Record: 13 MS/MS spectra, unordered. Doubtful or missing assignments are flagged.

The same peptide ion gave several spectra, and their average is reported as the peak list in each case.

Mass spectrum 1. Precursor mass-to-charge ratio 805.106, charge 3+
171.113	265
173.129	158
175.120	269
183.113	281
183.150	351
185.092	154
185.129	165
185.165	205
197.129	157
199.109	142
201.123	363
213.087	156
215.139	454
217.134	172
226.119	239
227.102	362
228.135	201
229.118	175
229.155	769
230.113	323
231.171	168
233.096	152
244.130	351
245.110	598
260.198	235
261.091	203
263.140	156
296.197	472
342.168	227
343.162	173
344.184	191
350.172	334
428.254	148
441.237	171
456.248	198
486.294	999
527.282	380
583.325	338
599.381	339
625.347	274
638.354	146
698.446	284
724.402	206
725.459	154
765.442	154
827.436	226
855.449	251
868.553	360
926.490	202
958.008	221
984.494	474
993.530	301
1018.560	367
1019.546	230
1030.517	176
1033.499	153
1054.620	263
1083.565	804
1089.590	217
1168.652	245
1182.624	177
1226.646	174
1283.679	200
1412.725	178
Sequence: EMLAQYSPLVLNGEGLVLPELK 0.90
Calculated mass: 2412.2974 Da
Backbone bonds with an ion: 9 of 21
Peak annotations:
- a2, 233.096
- y2, 260.198
- b2, 261.091
- y4, 486.294
- y5, 599.381
- y6, 698.446
- y8, 868.553
- b9, 1033.499
- y10, 1054.620
- y11, 1168.652

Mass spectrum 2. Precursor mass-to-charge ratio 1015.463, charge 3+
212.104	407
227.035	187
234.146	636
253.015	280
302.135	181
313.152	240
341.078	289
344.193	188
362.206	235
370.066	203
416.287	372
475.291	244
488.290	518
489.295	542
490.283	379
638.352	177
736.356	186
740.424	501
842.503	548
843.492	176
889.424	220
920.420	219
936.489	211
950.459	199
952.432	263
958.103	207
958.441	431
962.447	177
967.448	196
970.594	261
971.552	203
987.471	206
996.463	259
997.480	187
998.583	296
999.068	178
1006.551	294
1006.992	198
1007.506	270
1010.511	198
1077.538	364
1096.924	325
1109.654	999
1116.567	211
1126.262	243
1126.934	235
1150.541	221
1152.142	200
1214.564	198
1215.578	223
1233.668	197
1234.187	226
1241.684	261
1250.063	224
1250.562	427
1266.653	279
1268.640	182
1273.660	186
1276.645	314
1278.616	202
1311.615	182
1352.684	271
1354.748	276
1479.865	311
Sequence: DVMSLAETLTQAQERGEDMGDYGVLC(+57.02)R 0.60 / something else 0.40
Peak annotations:
- y21^2, 1214.564
- y22^2, 1250.063
- y22^2 M+1, 1250.562

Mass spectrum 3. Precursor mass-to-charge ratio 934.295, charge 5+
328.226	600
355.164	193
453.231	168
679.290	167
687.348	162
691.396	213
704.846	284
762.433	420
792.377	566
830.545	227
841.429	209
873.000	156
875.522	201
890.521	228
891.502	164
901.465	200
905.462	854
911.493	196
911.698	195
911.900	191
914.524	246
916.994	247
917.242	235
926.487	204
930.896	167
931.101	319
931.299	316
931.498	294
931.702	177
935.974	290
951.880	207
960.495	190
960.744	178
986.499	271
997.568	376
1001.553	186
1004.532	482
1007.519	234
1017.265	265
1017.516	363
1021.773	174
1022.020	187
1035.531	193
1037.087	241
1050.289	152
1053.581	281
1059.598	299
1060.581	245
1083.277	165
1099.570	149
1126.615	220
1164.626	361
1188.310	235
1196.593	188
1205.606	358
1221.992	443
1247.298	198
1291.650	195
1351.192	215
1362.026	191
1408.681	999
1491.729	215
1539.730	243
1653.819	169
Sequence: DRFEMLLVTADEAWHISRPLVDFGMRQPVGVGDVTSGLLLVK 0.90
Calculated mass: 4666.4404 Da
Backbone bonds with an ion: 13 of 41
Peak annotations:
- b7^2, 453.231
- b5, 679.290
- b6, 792.377
- y8, 830.545
- b7, 905.462
- parent-NH3^5, 930.896
- parent-NH3^5 M+1, 931.101
- parent-NH3^5 M+2, 931.299
- parent-NH3^5 M+3, 931.498
- y27^3, 951.880
- y28^3, 997.568
- b8, 1004.532
- y20^2, 1037.087
- y29^3, 1059.598
- y30^3, 1083.277
- y32^3, 1164.626
- y33^3, 1188.310
- y34^3, 1221.992
- b11, 1291.650
- b13, 1491.729

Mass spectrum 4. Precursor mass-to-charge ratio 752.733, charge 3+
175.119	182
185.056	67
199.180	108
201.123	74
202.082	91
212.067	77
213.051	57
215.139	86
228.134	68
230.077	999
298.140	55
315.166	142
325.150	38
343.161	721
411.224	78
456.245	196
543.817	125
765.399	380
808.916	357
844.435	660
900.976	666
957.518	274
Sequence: DNLLLASPGSSDEALSEILRR 0.90
Calculated mass: 2255.1757 Da
Backbone bonds with an ion: 8 of 20
Peak annotations:
- y1, 175.119
- internal LS, 201.123
- a2, 202.082
- b2-H2O, 212.067
- b2-NH3, 213.051
- internal NL, 228.134
- b2, 230.077
- a3, 315.166
- b3-H2O, 325.150
- b3, 343.161
- b4, 456.245
- y9^2, 543.817
- y14^2, 765.399
- y15^2, 808.916
- y16^2, 844.435
- y17^2, 900.976
- y18^2, 957.518

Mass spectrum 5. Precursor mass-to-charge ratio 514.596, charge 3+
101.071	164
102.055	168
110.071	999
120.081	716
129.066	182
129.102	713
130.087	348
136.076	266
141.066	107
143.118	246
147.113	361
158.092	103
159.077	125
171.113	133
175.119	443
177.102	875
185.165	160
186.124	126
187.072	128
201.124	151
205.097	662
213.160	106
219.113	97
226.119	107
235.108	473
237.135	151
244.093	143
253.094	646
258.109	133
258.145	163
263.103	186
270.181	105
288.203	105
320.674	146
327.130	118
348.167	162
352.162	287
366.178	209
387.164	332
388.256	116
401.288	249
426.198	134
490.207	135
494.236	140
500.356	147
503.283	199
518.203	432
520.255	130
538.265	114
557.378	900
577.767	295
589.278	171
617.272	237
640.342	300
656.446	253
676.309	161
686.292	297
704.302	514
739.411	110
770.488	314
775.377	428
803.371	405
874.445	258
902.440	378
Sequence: DRDMVSVVHDLQK 0.99
Calculated mass: 1540.7668 Da
Backbone bonds with an ion: 9 of 12
Peak annotations:
- imm. Q, 101.071
- imm. H, 110.071
- y1-H2O, 129.102
- y1-NH3, 130.087
- y1, 147.113
- y2-NH3, 258.145
- y5^2, 320.674
- internal VHD, 352.162
- internal HDL, 366.178
- b3, 387.164
- y3, 388.256
- a4, 490.207
- internal HDLQ, 494.236
- y4, 503.283
- b4, 518.203
- b9^2, 520.255
- b10^2, 577.767
- a5, 589.278
- b5, 617.272
- y5, 640.342
- a6, 676.309
- b6-H2O, 686.292
- b6, 704.302
- y6, 739.411
- a7, 775.377
- b7, 803.371
- a8, 874.445
- b8, 902.440

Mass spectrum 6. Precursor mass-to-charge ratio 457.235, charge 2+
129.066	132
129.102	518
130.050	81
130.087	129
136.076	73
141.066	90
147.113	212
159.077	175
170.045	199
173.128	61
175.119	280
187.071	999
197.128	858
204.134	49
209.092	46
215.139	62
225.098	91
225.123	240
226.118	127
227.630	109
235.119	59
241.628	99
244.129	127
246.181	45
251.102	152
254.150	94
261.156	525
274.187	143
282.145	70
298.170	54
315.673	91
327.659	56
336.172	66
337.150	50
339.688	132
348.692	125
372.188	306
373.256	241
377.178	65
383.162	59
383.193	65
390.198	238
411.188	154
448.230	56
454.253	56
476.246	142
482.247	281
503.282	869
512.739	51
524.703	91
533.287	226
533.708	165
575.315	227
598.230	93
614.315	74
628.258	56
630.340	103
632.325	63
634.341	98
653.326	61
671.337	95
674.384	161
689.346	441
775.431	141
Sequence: E(-18.01)IGELENK 0.99
Calculated mass: 912.4553 Da
Backbone bonds with an ion: 6 of 7
Peak annotations:
- y1-H2O, 129.102
- y1-NH3, 130.087
- y1, 147.113
- internal GE-CO, 159.077
- internal GE, 187.071
- a2, 197.128
- b2, 225.123
- y2-NH3, 244.129
- a3, 254.150
- y2, 261.156
- b3, 282.145
- y6-H2O^2, 336.172
- y3-H2O, 372.188
- a4, 383.193
- y3, 390.198
- b4, 411.188
- parent-H2O^2, 448.230
- y4, 503.282
- y5-H2O, 614.315
- y5, 632.325
- y6-H2O, 671.337
- y6, 689.346

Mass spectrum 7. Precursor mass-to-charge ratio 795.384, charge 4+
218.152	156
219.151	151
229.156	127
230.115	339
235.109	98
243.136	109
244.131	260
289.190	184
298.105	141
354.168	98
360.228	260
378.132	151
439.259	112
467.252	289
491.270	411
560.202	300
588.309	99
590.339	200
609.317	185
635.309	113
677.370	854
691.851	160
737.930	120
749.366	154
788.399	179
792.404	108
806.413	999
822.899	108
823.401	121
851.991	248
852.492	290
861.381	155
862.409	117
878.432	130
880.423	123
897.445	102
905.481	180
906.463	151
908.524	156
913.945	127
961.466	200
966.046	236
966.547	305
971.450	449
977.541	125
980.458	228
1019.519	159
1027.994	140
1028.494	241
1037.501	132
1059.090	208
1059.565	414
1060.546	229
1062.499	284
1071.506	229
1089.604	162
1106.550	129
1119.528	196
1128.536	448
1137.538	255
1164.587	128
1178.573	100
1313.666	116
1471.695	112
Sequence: EADFDILEWRVDHFADLSNVESVMAAAK 0.99
Calculated mass: 3177.5077 Da
Backbone bonds with an ion: 14 of 27
Peak annotations:
- y2, 218.152
- internal LE, 243.136
- y3, 289.190
- b3-H2O, 298.105
- y4, 360.228
- internal DFD, 378.132
- y5, 491.270
- b5-H2O, 560.202
- y6, 590.339
- y18^3, 635.309
- y7, 677.370
- y20^3, 749.366
- y8-H2O, 788.399
- y21^3, 792.404
- y8, 806.413
- b14-H2O^2, 878.432
- y9, 905.481
- b15-H2O^2, 913.945
- b16-H2O^2, 971.450
- b16^2, 980.458
- y10, 1019.519
- b17-H2O^2, 1027.994
- b17-NH3^2, 1028.494
- b18-H2O^2, 1071.506
- y11, 1106.550
- b19-H2O^2, 1128.536
- b19^2, 1137.538
- b20-NH3^2, 1178.573
- b12-H2O, 1471.695

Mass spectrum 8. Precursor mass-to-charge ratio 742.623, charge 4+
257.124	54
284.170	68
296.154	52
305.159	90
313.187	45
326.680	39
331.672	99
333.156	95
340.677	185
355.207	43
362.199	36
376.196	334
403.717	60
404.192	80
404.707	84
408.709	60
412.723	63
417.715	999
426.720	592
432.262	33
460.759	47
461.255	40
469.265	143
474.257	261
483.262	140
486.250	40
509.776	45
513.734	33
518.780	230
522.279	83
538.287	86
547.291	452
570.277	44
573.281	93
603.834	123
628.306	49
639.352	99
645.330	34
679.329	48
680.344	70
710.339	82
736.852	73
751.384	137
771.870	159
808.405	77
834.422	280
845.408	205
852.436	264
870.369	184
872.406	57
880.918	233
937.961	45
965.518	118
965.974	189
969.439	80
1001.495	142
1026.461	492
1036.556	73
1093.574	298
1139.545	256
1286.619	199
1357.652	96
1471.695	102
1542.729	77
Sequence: ERVHSAATIAGIAFAN(+0.98)AFLGVC(+57.02)HSMAHK 0.98
Calculated mass: 2966.4644 Da
Backbone bonds with an ion: 21 of 27
Peak annotations:
- y2, 284.170
- b5-H2O^2, 296.154
- b5^2, 305.159
- internal AGIA, 313.187
- b6-H2O^2, 331.672
- b6^2, 340.677
- y3, 355.207
- b7^2, 376.196
- b8-H2O^2, 417.715
- b8^2, 426.720
- b9-H2O^2, 474.257
- b9^2, 483.262
- y4, 486.250
- b10-H2O^2, 509.776
- y9^2, 513.734
- b10^2, 518.780
- b4, 522.279
- b11-H2O^2, 538.287
- b11^2, 547.291
- y10^2, 570.277
- y5, 573.281
- b12^2, 603.834
- b13^2, 639.352
- y12^2, 679.329
- b6, 680.344
- y6, 710.339
- b7, 751.384
- b8-H2O, 834.422
- b8, 852.436
- y7, 870.369
- y16-H2O^2, 872.406
- y17^2, 937.961
- b9, 965.518
- y8, 969.439
- y9, 1026.461
- b10, 1036.556
- b11, 1093.574
- y10, 1139.545
- y11, 1286.619
- y12, 1357.652

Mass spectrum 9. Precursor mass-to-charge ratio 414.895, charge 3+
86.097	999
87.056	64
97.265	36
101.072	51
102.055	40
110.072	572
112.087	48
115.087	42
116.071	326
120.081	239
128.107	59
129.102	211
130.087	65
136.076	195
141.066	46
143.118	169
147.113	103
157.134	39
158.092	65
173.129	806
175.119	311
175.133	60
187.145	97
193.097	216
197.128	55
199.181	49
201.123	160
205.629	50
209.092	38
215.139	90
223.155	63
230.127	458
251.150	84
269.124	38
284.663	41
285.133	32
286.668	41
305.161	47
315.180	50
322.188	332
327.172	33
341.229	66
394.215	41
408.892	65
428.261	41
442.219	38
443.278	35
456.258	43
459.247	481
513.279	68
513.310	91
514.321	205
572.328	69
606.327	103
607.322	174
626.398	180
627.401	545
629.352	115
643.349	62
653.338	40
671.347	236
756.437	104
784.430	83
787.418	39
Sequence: ERGIGTGLHFR 0.99
Calculated mass: 1241.6629 Da
Backbone bonds with an ion: 7 of 10
Peak annotations:
- imm. L/I, 86.097
- a1, 102.055
- imm. H, 110.072
- imm. R-NH3, 112.087
- imm. F, 120.081
- y1-NH3, 158.092
- y1, 175.119
- internal LH-CO, 223.155
- y3^2, 230.127
- internal LH, 251.150
- b2-NH3, 269.124
- internal HF, 285.133
- y4^2, 286.668
- y2-NH3, 305.161
- y5^2, 315.180
- y2, 322.188
- b7-H2O^2, 327.172
- y7^2, 394.215
- parent-H2O^3, 408.892
- a4, 428.261
- y3-NH3, 442.219
- b4, 456.258
- y3, 459.247
- b5, 513.279
- y4, 572.328
- y5, 629.352
- a7, 643.349
- b7-H2O, 653.338
- b7, 671.347
- a8, 756.437
- b8, 784.430
- y7, 787.418

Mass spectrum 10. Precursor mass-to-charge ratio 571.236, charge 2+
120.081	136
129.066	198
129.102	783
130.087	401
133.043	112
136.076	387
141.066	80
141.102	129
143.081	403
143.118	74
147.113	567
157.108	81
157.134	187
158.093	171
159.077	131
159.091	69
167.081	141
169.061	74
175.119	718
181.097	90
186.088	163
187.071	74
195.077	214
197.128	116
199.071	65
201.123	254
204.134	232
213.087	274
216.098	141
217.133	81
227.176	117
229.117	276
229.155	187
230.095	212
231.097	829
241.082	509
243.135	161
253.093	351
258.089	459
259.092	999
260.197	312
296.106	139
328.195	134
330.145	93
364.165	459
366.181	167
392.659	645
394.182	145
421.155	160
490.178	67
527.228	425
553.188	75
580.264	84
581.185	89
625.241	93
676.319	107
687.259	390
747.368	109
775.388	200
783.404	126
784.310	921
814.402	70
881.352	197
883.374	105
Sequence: EEVPC(+57.02)YC(+57.02)GK 0.99
Calculated mass: 1140.4580 Da
Backbone bonds with an ion: 7 of 8
Peak annotations:
- y1-H2O, 129.102
- y1-NH3, 130.087
- imm. C(cam), 133.043
- imm. Y, 136.076
- y1, 147.113
- internal VP, 197.128
- internal EV-CO, 201.123
- y2, 204.134
- internal EV, 229.117
- internal PC(+57.02)-CO, 230.095
- a2, 231.097
- b2-H2O, 241.082
- internal PC(+57.02), 258.089
- b2, 259.092
- y3, 364.165
- y6^2, 392.659
- internal PC(+57.02)Y, 421.155
- y4, 527.228
- internal PC(+57.02)YC(+57.02), 581.185
- y5, 687.259
- y6, 784.310
- y7, 883.374

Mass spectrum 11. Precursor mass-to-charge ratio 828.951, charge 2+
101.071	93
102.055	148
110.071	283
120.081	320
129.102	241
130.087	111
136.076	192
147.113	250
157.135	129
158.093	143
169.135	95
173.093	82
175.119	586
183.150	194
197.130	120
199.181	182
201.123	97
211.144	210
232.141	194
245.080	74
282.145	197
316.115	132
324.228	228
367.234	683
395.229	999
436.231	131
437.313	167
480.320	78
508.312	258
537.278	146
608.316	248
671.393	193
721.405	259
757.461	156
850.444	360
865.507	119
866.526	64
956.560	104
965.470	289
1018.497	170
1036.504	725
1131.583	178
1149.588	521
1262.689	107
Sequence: E(-18.01)GILLIADEIATGFGR 0.99
Calculated mass: 1655.8883 Da
Backbone bonds with an ion: 12 of 15
Peak annotations:
- imm. E, 102.055
- imm. F, 120.081
- y1-NH3, 158.093
- internal AT, 173.093
- y1, 175.119
- y2, 232.141
- internal DE, 245.080
- b3, 282.145
- internal ADE, 316.115
- a4, 367.234
- b4, 395.229
- y4, 436.231
- a5, 480.320
- b5, 508.312
- y5, 537.278
- y6, 608.316
- y7, 721.405
- y8, 850.444
- y9, 965.470
- y10-H2O, 1018.497
- y10, 1036.504
- y11-H2O, 1131.583
- y11, 1149.588

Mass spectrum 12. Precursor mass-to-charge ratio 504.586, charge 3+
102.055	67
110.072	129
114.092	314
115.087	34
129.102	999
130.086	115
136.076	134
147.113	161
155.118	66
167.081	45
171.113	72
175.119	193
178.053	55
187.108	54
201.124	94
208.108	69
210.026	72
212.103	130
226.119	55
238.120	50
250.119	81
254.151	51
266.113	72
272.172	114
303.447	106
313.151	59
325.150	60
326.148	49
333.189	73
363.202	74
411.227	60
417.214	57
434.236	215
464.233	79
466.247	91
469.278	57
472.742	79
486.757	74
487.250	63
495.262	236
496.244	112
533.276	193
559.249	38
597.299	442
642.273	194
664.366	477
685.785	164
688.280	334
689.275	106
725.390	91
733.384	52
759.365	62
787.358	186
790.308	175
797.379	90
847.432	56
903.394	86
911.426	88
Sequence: DRETGEVKYTASR 0.99
Calculated mass: 1510.7376 Da
Backbone bonds with an ion: 7 of 12
Peak annotations:
- imm. E, 102.055
- imm. Y, 136.076
- y1, 175.119
- y3, 333.189
- y6^2, 363.202
- y4-NH3, 417.214
- y4, 434.236
- y12^3, 466.247
- b5, 559.249
- y5, 597.299
- y6, 725.390
- a7, 759.365
- b7, 787.358

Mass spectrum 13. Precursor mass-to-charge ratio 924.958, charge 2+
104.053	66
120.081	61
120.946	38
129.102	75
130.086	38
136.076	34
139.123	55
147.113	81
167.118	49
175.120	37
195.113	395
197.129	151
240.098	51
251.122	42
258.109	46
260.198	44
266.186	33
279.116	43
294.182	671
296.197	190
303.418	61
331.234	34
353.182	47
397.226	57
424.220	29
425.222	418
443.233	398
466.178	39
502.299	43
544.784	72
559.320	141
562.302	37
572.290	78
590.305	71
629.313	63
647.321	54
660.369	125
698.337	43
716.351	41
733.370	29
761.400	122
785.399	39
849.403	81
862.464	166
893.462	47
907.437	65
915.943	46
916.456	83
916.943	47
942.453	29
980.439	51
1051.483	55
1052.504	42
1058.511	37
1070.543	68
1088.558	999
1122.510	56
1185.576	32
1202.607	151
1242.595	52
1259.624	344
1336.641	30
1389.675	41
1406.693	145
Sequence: EQLAATLAAMPEM(+15.99)TVEK 0.80 / EQLAATLAAM(+15.99)PEMTVEK 0.10
Same sequence; the site is what is uncertain.
Peak annotations for the leading candidate:
- imm. M, 104.053
- y1-H2O, 129.102
- y1-NH3, 130.086
- y1, 147.113
- b2-H2O, 240.098
- b2, 258.109
- b3-H2O, 353.182
- b4-H2O, 424.220
- y7-CH4SO, 785.399
- y7, 849.403
- parent-H2O^2, 915.943
- parent-NH3^2, 916.456
- parent-NH3^2 M+1, 916.943
- y8, 980.439
- y9, 1051.483
- y9 M+1, 1052.504
- y10-CH4SO, 1058.511
- y10, 1122.510
- y12, 1336.641
- y13-H2O, 1389.675

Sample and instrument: The sample comes from Escherichia coli. Note that fragmentation was by HCD.